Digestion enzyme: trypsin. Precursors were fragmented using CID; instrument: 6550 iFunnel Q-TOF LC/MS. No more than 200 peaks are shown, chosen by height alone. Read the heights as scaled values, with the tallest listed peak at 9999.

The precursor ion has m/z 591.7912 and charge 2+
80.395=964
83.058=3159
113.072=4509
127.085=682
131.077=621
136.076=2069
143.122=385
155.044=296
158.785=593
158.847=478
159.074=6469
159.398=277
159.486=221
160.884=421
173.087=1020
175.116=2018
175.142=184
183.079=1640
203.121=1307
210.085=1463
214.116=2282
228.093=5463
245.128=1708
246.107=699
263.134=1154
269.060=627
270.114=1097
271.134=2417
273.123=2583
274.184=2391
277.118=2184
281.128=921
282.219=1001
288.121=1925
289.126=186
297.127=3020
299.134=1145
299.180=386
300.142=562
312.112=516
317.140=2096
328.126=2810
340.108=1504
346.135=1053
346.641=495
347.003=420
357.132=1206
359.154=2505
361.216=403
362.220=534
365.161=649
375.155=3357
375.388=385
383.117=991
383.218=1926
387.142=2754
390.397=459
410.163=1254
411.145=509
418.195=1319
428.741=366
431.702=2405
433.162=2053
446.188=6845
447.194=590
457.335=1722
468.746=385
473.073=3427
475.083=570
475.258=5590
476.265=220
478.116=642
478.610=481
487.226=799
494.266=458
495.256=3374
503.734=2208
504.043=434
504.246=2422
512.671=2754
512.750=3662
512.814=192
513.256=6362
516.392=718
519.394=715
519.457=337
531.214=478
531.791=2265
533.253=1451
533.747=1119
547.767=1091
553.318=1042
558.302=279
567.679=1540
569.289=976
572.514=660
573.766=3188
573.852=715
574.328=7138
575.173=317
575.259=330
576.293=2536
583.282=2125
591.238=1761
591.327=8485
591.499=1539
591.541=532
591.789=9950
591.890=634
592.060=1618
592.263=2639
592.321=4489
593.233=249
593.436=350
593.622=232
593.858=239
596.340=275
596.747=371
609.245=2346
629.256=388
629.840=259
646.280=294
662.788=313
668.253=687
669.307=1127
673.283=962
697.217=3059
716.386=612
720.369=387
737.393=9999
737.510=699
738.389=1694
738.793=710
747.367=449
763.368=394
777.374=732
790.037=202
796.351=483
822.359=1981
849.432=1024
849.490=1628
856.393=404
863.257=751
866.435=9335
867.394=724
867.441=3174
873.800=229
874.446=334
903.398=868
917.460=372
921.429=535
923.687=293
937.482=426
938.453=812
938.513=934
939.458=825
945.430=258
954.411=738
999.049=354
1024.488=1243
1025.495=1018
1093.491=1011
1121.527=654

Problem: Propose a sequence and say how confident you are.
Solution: ASSAEYVNVSR
Reliability: 0.99

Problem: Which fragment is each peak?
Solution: 175.116 = y1, 361.216 = y3, 475.258 = y4, 574.328 = y5, 737.393 = y6, 866.435 = y7, 937.482 = y8, 1024.488 = y9, 512.750 = y9^2, 159.074 = b2, 246.107 = b3, 317.140 = b4, 446.188 = b5, 609.245 = b6, 822.359 = b8, 921.429 = b9, 245.128 = y2-17, 720.369 = y6-17, 504.246 = y9-17^2, 547.767 = y10-17^2, 228.093 = b3-18, 299.134 = b4-18, 903.398 = b9-18, 583.282 = precursor-17^2, 591.789 = precursor^2, 136.076 = imm Y, 447.194 = b5 13C, 476.265 = y4 13C, 867.441 = y7 13C, 1025.495 = y9 13C

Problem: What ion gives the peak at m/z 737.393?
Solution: m/z 737.393 is due to y6, that is, the last 6 residues (YVNVSR), charge 1+.

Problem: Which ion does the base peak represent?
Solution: m/z 737.393 is assigned as y6, that is, the last 6 residues (YVNVSR), charge 1+.

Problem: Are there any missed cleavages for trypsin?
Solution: No, none.

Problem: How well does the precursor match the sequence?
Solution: Error in ppm: +0.2 (calculated m/z 591.7911).